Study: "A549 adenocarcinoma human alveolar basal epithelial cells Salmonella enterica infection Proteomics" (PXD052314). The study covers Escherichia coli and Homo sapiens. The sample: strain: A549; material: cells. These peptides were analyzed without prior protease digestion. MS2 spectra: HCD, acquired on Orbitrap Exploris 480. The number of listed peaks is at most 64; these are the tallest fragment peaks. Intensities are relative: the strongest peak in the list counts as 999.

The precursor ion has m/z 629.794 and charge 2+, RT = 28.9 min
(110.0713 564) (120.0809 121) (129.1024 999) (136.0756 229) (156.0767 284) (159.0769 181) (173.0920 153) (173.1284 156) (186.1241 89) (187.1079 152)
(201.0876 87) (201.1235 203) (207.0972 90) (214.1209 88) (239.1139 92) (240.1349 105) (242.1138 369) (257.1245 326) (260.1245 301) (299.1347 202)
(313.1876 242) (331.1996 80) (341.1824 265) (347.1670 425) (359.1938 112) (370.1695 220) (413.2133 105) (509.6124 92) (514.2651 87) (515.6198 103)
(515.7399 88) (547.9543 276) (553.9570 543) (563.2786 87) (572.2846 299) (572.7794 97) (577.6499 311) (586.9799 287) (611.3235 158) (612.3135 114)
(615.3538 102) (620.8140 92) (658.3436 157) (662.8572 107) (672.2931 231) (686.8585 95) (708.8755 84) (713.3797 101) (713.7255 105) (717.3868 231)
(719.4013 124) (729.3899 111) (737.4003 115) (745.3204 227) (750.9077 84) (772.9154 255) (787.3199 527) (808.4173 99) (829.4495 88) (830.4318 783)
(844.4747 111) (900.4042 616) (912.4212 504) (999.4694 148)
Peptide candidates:
#1 TGTVIDSGDGVTH (confidence 0.90)
Formula: C51H83N15O22 | Calculated mass: 1257.5837 Da | Cleavages seen: 8 of 12
Fragment annotation: 110.0713 -> imm(H) | 156.0767 -> y1 | 159.0769 -> b2 | 239.1139 -> y2-H2O | 242.1138 -> b3-H2O | 257.1245 -> y2 | 260.1245 -> b3 | 331.1996 -> a4 | 341.1824 -> b4-H2O | 359.1938 -> b4 | 413.2133 -> y4 | 672.2931 -> y7 | 787.3199 -> y8 | 900.4042 -> y9 | 999.4694 -> y10